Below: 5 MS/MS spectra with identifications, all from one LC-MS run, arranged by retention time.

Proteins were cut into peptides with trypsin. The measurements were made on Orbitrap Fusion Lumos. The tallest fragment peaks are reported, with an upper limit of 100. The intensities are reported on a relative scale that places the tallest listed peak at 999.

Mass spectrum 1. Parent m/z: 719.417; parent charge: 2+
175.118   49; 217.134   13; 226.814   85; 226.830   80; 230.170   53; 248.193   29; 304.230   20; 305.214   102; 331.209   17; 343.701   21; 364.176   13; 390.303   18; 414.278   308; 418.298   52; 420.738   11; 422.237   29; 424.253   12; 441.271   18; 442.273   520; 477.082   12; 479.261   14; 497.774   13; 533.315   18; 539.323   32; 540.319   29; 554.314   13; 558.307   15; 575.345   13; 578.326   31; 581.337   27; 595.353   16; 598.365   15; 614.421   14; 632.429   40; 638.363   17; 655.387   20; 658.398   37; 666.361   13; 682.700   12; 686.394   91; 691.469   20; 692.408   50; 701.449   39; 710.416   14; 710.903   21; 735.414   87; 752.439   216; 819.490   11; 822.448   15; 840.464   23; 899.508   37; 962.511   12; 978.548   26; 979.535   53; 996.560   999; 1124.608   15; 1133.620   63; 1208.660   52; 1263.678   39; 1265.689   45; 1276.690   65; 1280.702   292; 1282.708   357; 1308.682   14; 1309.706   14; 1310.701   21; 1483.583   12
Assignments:
y1 +R	175.118
y3 +GV	331.209
y6 +PGL	598.365
y7 +G	655.387
y8 +P	752.439
y9 +F	899.508
y10 +P	996.560
b1 +[+304.2071]-H	442.273
b2 +P	539.323
b3 +F	686.394
b5 +PG	840.464
b5++	420.738
b7++ +PG	497.774
b8++ +L	554.314
y6-NH3	581.337
y7-NH3	638.363
y8-NH3	735.414
y10-NH3	979.535
b5-H2O	822.448
a1	414.278
a3	658.398
precursor-H2O++	710.416
precursor-NH3++	710.903
int PGPGL	422.237
int PGLGV	424.253
int PGPGLG	479.261
cleaved tag	305.214
Top hit: [+304.2071]-HPFPGPGLGVR [99%]
Intensity explained: 61%

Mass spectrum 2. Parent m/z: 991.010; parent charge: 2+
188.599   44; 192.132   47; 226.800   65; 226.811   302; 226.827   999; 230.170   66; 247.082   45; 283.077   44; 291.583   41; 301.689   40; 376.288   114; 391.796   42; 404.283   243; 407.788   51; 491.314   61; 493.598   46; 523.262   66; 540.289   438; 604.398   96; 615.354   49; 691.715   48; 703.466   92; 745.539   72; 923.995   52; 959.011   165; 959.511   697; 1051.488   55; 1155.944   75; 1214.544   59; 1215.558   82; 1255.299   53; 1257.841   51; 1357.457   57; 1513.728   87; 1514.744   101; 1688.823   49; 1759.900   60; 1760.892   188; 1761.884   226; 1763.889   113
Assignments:
y5	540.289
b1 +[+304.2071]-V	404.283
b2 +S	491.314
b3 +L	604.398
b4 +V	703.466
y5-NH3	523.262
y10-CH4SO	1051.488
y14-CH4SO	1513.728
a1	376.288
precursor-CH4SO++	959.011
y14-CH4SO M+1	1514.744
Top hit: [+304.2071]-VSLVYGQM[+15.9949]NEPPGNR [90%]
Intensity explained: 29%

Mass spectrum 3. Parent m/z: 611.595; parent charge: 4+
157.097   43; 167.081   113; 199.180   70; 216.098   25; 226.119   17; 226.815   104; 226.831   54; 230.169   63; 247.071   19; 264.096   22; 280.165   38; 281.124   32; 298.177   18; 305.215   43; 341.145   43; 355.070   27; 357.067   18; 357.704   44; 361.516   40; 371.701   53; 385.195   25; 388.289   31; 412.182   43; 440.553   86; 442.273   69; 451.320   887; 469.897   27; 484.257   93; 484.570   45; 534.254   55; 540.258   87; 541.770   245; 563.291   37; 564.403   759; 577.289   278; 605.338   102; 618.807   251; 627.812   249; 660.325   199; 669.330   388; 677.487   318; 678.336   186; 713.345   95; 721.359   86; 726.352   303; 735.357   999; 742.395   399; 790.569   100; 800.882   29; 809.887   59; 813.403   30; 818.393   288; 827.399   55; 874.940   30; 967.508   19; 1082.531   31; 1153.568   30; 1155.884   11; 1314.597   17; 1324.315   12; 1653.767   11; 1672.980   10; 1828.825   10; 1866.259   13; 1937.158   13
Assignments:
y1 +K[+304.2071]	451.320
y2 +L	564.403
y3 +L	677.487
y4 +L	790.569
b1 +[+304.2071]-H	442.273
b2 +Y	605.338
b3 +H	742.395
b3++	371.701
b5 +PQ	967.508
b5++	484.257
b6 +D	1082.531
b6++	541.770
b6+++	361.516
b7 +A	1153.568
b7++	577.289
b7+++	385.195
b8++ +T	627.812
b9++ +T	678.336
b10++ +N	735.357
b12++ +PS	827.399
b8-H2O++	618.807
b9-H2O++	669.330
b10-H2O++	726.352
b12-H2O++	818.393
b13-H2O++	874.940
int TN	216.098
int PQ	226.119
int PSL-H2O	280.165
int PSL	298.177
int PQD	341.145
int PQDA	412.182
cleaved tag	305.215
Top hit: [+304.2071]-HYHPQDATTNPSLLLK[+304.2071] [99%]
Intensity explained: 80%

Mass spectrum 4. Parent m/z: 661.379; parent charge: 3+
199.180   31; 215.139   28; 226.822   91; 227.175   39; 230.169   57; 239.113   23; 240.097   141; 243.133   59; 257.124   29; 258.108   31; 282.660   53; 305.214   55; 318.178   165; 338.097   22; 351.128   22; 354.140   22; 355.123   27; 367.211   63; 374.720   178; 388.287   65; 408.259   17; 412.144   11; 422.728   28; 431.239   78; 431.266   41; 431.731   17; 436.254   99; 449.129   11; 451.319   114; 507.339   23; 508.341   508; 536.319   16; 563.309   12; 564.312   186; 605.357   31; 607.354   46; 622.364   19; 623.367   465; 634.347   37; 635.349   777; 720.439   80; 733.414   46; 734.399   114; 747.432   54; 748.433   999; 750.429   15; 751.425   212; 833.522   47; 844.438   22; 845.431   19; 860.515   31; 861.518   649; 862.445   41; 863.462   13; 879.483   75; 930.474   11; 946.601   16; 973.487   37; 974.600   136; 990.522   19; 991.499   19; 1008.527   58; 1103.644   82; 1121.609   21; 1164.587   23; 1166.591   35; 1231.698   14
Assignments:
y1 +K[+304.2071]	451.319
y2 +G	508.341
y3 +D	623.367
y4 +Q	751.425
y5 +Q	879.483
y6 +E	1008.527
y7 +L	1121.609
b1 +[+304.2071]-M	436.254
b2 +Q	564.312
b3 +A	635.349
b4 +L	748.433
b5 +L	861.518
b6 +L	974.600
b7 +E	1103.644
b8 +Q	1231.698
y3-H2O	605.357
y4-H2O	733.414
y4-NH3	734.399
y4-H2O++	367.211
y5-H2O++	431.239
y5-NH3++	431.731
y6-H2O	990.522
y6-NH3	991.499
a1	408.259
a2	536.319
a3	607.354
a4	720.439
a5	833.522
a6	946.601
int LL-CO	199.180
int LE-CO	215.139
int LL	227.175
int EQ-H2O	240.097
int LE	243.133
int QQ	257.124
int EQ	258.108
cleaved tag	305.214
Top hit: [+304.2071]-MQALLLEQQDGK[+304.2071] [85%]; or [+304.2071]-MQALILEQQDGK[+304.2071] [10%]
Mass alone cannot separate the I and L versions.
Intensity explained: 82%

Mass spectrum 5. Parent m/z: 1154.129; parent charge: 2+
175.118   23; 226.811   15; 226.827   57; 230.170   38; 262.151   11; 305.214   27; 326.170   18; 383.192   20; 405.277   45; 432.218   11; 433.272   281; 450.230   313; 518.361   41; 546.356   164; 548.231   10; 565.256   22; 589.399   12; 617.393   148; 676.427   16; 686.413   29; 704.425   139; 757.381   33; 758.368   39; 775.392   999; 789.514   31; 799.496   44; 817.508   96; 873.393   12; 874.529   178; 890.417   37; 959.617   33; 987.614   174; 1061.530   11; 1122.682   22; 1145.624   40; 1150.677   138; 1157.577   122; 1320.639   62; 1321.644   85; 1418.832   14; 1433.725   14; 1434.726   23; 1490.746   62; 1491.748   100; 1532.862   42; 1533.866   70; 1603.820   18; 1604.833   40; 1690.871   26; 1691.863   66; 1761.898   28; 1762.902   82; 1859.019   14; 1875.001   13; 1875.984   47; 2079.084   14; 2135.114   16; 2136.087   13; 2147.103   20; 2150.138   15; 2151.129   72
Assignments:
y1 +R	175.118
y2 +S	262.151
y4 +ST	450.230
y5 +D	565.256
y7 +PL	775.392
y8 +D	890.417
y11 +PAV	1157.577
y12 +Y	1320.639
y13 +I	1433.725
y14 +G	1490.746
y15 +L	1603.820
y16 +S	1690.871
y17 +A	1761.898
b1 +[+304.2071]-Q	433.272
b2 +I	546.356
b3 +A	617.393
b4 +S	704.425
b5 +L	817.508
b6 +G	874.529
b7 +I	987.614
b8 +Y	1150.677
b12	1532.862
y4-H2O	432.218
y5-NH3	548.231
y7-H2O	757.381
y7-NH3	758.368
y8-NH3	873.393
b4-H2O	686.413
b5-H2O	799.496
a1	405.277
a2	518.361
a3	589.399
a4	676.427
a5	789.514
a7	959.617
a8	1122.682
precursor-NH3++	1145.624
int DPL	326.170
int PAVD	383.192
cleaved tag	305.214
y12 M+1	1321.644
y13 M+1	1434.726
y14 M+1	1491.748
b12 M+1	1533.866
Top hit: [+304.2071]-QIASLGIYPAVDPLDSTSR [99%]
Intensity explained: 88%